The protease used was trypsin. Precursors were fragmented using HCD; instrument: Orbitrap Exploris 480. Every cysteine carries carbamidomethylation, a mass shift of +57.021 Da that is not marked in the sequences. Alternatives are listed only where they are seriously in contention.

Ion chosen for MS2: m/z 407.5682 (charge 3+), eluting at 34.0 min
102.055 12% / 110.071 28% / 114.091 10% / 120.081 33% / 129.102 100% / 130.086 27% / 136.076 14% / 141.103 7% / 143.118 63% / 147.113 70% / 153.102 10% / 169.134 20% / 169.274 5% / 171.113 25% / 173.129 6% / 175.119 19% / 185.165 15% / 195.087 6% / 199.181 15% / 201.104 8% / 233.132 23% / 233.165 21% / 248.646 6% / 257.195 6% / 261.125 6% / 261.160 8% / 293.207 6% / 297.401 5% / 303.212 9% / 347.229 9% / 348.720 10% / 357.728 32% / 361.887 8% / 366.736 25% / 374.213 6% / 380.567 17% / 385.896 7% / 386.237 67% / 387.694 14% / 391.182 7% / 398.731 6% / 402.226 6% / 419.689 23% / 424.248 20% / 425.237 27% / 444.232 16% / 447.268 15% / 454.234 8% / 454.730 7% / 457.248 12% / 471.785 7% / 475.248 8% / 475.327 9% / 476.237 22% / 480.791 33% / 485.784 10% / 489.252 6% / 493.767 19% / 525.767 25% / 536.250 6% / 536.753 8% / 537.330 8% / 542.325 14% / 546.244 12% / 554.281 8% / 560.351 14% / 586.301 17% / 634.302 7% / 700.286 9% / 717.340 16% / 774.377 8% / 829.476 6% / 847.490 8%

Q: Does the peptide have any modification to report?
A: Yes, it bears oxidation on M1.

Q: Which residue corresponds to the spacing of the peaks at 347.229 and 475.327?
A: A residue mass of 128.095, that of lysine (K), matches the observed gap of 128.098.

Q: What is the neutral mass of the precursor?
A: It is 1219.683 Da, since (m/z − 1.00728) × 3 gives that value.

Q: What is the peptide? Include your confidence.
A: M[Oxidation]IIDEKKTVK
Match confidence: high
Alternatives: -

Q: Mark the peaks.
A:
Imm-E 102.06
y1-H2O 129.10
y1-NH3 130.09
y1 147.11
a2 233.13
b2 261.13
y5-H2O 2+ 293.21
y3 347.23
y6-H2O 2+ 357.73
y6 2+ 366.74
b3 374.21
precursor-CH4SO 3+ 386.24
y7 2+ 424.25
b4-CH4SO 425.24
y8-H2O 2+ 471.79
y4 475.33
y8 2+ 480.79
y9 2+ 537.33
b5-CH4SO 554.28
y7-H2O 829.48
y7 847.49

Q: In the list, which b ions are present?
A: b2 and b3.

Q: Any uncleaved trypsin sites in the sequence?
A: The enzyme failed to cut after K6 and K7, giving a count of 2.